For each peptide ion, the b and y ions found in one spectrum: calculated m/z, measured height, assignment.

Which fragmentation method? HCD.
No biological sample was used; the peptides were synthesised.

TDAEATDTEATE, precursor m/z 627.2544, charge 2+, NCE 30
148.060; 54 = y1 | 217.082; 100 = b2 | 249.108; 14 = y2 | 288.119; 57 = b3 | 417.162; 58 = b4 | 488.199; 64 = b5 |
589.246; 21 = b6 | 704.273; 30 = b7 | 766.310; 14 = y7 | 805.321; 5 = b8 | 1005.401; 5 = b10 | 1106.448; 16 = b11

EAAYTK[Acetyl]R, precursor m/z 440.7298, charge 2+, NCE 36
175.119; 35 = y1 | 201.087; 15 = b2 | 272.124; 2 = b3 | 305.171; 4 = y4 2+ | 345.224; 25 = y2 | 446.272; 100 = y3 |
609.336; 54 = y4 | 680.373; 43 = y5 | 751.410; 7 = y6

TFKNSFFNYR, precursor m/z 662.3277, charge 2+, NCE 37
175.119; 18 = y1 | 249.123; 5 = b2 | 338.182; 7 = y2 | 452.225; 8 = y3 | 491.261; 3 = b4 | 538.270; 8 = y8 2+ |
578.293; 1 = b5 | 599.294; 18 = y4 | 746.362; 20 = y5 | 833.394; 53 = y6 | 947.437; 100 = y7 | 1075.532; 34 = y8

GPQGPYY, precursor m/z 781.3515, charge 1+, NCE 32
155.081; 58 = b2 | 283.140; 95 = b3 | 340.162; 71 = b4 | 345.145; 44 = y2 | 437.214; 19 = b5 | 442.197; 100 = y3 |
499.219; 70 = y4 | 600.278; 36 = b6

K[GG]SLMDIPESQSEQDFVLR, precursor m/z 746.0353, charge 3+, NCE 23
175.119; 7 = y1 | 288.203; 10 = y2 | 330.177; 2 = b2 | 387.271; 8 = y3 | 389.216; 2 = y6 2+ | 443.261; 4 = b3 |
450.236; 5 = b7 2+ | 453.738; 2 = y7 2+ | 497.254; 4 = y8 2+ | 514.758; 4 = b8 2+ | 534.340; 7 = y4 | 558.274; 5 = b9 2+ |
561.283; 7 = y9 2+ | 574.302; 6 = b4 | 604.799; 10 = y10 2+ | 622.303; 7 = b10 2+ | 649.367; 14 = y5 | 665.819; 7 = b11 2+ |
669.320; 1 = y11 2+ | 689.329; 13 = b5 | 717.847; 97 = y12 2+ | 730.340; 5 = b12 2+ | 774.389; 7 = y13 2+ | 777.425; 23 = y6 |
794.370; 3 = b13 2+ | 802.413; 100 = b6 | 851.883; 4 = b14 2+ | 897.422; 1 = y15 2+ | 906.468; 19 = y7 | 925.417; 2 = b15 2+ |
974.951; 4 = b16 2+ | 993.500; 45 = y8 | 1028.508; 17 = b8 | 1115.540; 7 = b9 | 1121.559; 8 = y9 | 1208.591; 10 = y10 |
1243.599; 4 = b10 | 1330.631; 2 = b11 | 1337.633; 3 = y11 | 1434.686; 3 = y12

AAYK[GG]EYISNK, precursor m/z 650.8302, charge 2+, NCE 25
143.081; 5 = b2 | 147.113; 6 = y1 | 261.156; 8 = y2 | 306.145; 5 = b3 | 348.188; 41 = y3 | 461.272; 13 = y4 |
477.240; 2 = b7 2+ | 498.261; 10 = y7 2+ | 548.283; 12 = b4 | 579.793; 100 = y8 2+ | 615.312; 16 = y9 2+ | 624.335; 17 = y5 |
677.325; 9 = b5 | 753.378; 37 = y6 | 840.389; 9 = b6 | 953.473; 26 = b7 | 995.516; 25 = y7 | 1040.505; 4 = b8 |
1154.548; 3 = b9 | 1158.579; 13 = y8

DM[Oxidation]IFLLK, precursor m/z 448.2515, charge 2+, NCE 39
147.113; 100 = y1 | 260.197; 93 = y2 | 263.070; 65 = b2 | 373.281; 35 = y3 | 376.154; 20 = b3 | 520.349; 44 = y4 |
523.222; 6 = b4 | 633.433; 27 = y5 | 780.469; 10 = y6

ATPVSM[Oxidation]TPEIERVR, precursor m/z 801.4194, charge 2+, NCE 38
173.092; 23 = b2 | 175.119; 91 = y1 | 270.145; 17 = b3 | 274.187; 20 = y2 | 369.213; 9 = b4 | 430.288; 40 = y3 |
449.759; 97 = y7 2+ | 500.283; 9 = y8 2+ | 559.331; 6 = y4 | 617.316; 6 = y10 2+ | 672.415; 31 = y5 | 715.377; 43 = y12 2+ |
898.510; 100 = y7 | 999.558; 26 = y8

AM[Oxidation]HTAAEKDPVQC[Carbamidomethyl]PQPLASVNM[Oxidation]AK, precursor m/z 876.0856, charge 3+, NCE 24
218.150; 3 = y2 | 356.139; 13 = b3 | 365.185; 3 = y3 | 457.186; 17 = b4 | 473.755; 9 = y9 2+ | 479.228; 7 = y4 |
486.216; 4 = b9 2+ | 528.224; 8 = b5 | 534.743; 4 = b10 2+ | 578.297; 4 = y5 | 584.277; 7 = b11 2+ | 586.311; 37 = y11 2+ |
599.261; 6 = b6 | 648.306; 24 = b12 2+ | 665.329; 16 = y6 | 666.326; 26 = y12 2+ | 728.321; 68 = b13 2+ | 730.355; 12 = y13 2+ |
736.366; 16 = y7 | 776.848; 6 = b14 2+ | 828.416; 15 = y15 2+ | 840.877; 48 = b15 2+ | 856.398; 5 = b8 | 885.929; 2 = y16 2+ |
889.403; 4 = b16 2+ | 945.945; 5 = b17 2+ | 946.503; 100 = y9 | 949.977; 3 = y17 2+ | 971.425; 13 = b9 | 981.464; 4 = b18 2+ |
1014.498; 6 = y18 2+ | 1050.017; 14 = y19 2+ | 1074.561; 5 = y10 | 1085.535; 16 = y20 2+ | 1136.059; 14 = y21 2+ | 1167.546; 13 = b11 |
1171.614; 52 = y11 | 1204.589; 8 = y22 2+ | 1295.605; 11 = b12 | 1331.645; 14 = y12 | 1455.635; 13 = b13 | 1459.703; 4 = y13

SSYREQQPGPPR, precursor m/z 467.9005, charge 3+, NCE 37
175.071; 12 = b2 | 175.119; 9 = y1 | 185.116; 3 = y3 2+ | 262.153; 13 = y5 2+ | 272.172; 6 = y2 | 369.224; 18 = y3 |
376.172; 2 = b6 2+ | 426.246; 32 = y4 | 494.236; 5 = b4 | 523.299; 100 = y5 | 532.783; 3 = y9 2+ | 614.315; 13 = y10 2+ |
623.278; 9 = b5 | 651.357; 2 = y6 | 657.831; 5 = y11 2+ | 751.337; 18 = b6 | 879.396; 7 = b7 | 908.458; 1 = y8

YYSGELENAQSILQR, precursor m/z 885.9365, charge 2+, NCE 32
175.119; 37 = y1 | 303.178; 37 = y2 | 327.134; 43 = b2 | 414.166; 13 = b3 | 416.262; 66 = y3 | 471.187; 3 = b4 |
529.346; 18 = y4 | 600.230; 12 = b5 | 616.378; 71 = y5 | 713.314; 6 = b6 | 744.436; 49 = y6 | 815.473; 60 = y7 |
842.357; 6 = b7 | 929.516; 97 = y8 | 956.400; 2 = b8 | 1027.437; 4 = b9 | 1058.559; 100 = y9 | 1171.643; 78 = y10 |
1300.686; 14 = y11 | 1357.707; 36 = y12 | 1444.739; 75 = y13 | 1607.802; 3 = y14